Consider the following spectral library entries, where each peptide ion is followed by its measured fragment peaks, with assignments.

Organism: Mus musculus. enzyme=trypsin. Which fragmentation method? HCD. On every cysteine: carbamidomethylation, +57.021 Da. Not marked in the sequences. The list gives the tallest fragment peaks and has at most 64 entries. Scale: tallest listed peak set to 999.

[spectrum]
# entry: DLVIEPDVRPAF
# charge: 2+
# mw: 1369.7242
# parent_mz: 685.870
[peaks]
101.071|36
102.055|75 "imm(E)"
104.053|57
110.071|106
116.983|47
120.081|237 "imm(F)"
129.102|97
132.102|37
135.122|194
136.076|135
143.118|38
153.133|31
159.091|171
166.086|68 "y1"
169.097|46 "PA internal"
171.113|36
173.128|44
175.119|66
183.113|36
183.149|63
185.165|180 "LV-CO internal"
187.107|40
187.144|53
197.128|53
199.180|39
201.123|593 "a2"
211.144|42
213.087|33 "PD internal"
213.159|143 "LV internal"
215.139|124 "IE-CO internal"
217.082|49
229.118|999 "b2"
229.154|167
239.150|34
242.150|38
243.133|132 "IE internal"
245.077|49
256.177|44 "VR internal"
279.134|32
283.165|65
288.203|43
305.579|35
325.186|59
328.186|522 "b3"
334.175|46 "y3"
335.138|56
342.202|47 "VIE internal"
343.196|45
358.160|81
401.216|117 "y7++"
429.290|37
439.273|36
441.270|71 "b4"
457.230|42
468.256|61 "PDVR internal"
490.276|63 "y4"
589.345|770 "y5"
704.373|53 "y6"
801.424|587 "y7"
912.455|65 "y8-H2O"
930.466|243 "y8"
1023.527|33
1043.550|278 "y9"
1142.619|34 "y10"
Confidence in the match: very high

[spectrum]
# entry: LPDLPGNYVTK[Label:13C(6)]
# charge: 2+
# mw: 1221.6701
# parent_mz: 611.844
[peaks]
101.072|48
102.056|127
110.072|186
120.081|183
129.102|208
135.123|391 "y1-H2O"
136.076|132 "imm(Y)"
136.107|73 "y1-NH3"
153.133|125 "y1"
173.129|42 "VT-CO internal"
175.119|57
183.113|76 "VT-H2O internal"
183.149|151 "a2"
185.092|109 "PD-CO internal"
185.165|79
197.129|43
199.181|64
200.140|249
201.124|104 "VT internal"
211.144|75 "b2"
212.103|38
213.087|858 "PD internal"
213.160|108
215.139|57
217.136|41
228.134|188
229.118|53 "DL internal"
236.170|41 "y2-H2O"
239.085|79
243.134|50
244.093|38
245.129|42
251.103|105
254.180|126 "y2"
267.080|39
269.126|88 "PGN internal"
279.097|55
298.176|55 "a3"
305.567|113
308.160|40 "b3-H2O"
316.166|37
326.171|671 "b3"
331.143|78
353.249|39 "y3"
392.718|80 "y7++"
404.193|66
411.261|175 "a4"
424.193|45
432.188|145 "PGNY internal"
439.255|51 "b4"
451.261|84
503.264|70
514.229|83
516.314|47 "y4"
531.256|130 "PGNYV internal"
555.301|114 "y10++"
595.282|65
687.377|116 "y6"
766.420|40 "y7-H2O"
781.350|69
784.430|999 "y7"
897.514|169 "y8"
1012.543|154 "y9"
1109.593|63 "y10"
Confidence in the match: very high

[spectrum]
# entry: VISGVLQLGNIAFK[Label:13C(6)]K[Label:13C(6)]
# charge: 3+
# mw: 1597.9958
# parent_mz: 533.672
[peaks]
101.071|88 "imm(Q)"
104.053|93
110.071|101
116.071|64
120.081|109 "imm(F)"
129.102|60
131.118|59
132.102|229
135.122|266 "y1-H2O"
136.106|60 "y1-NH3"
153.133|84 "y1"
157.133|56
159.091|151
171.149|40
173.128|48 "IS-CO internal"
175.119|86
185.164|999 "a2"
197.128|42
199.107|66
199.144|69
201.123|44 "IS internal"
203.139|99
205.097|41
213.159|243 "b2"
228.133|41 "NI internal"
242.149|161 "LQ internal"
244.129|403 "SGV internal"
263.138|46
270.180|89 "GVL internal"
282.191|56 "FK[Label:13C(6)] internal"
287.247|100 "y2"
305.572|79
319.110|174
329.217|61 "a4"
336.137|180
357.213|109 "b4"
390.257|82
434.315|91 "y3"
435.270|47
440.249|39
446.242|55
464.252|67
505.353|100 "y4"
506.818|41
507.314|59 "y9-NH3++"
549.312|176
572.366|73 "y10++"
623.317|97
662.397|114
693.928|93 "y13++"
732.478|53 "y6"
733.432|122
735.407|110
736.400|78
789.500|307 "y7"
821.436|47
864.459|59
866.446|39
902.584|323 "y8"
921.493|50
937.484|42
1013.616|114 "y9-NH3"
1030.641|134 "y9"
1143.724|110 "y10"
Confidence in the match: very high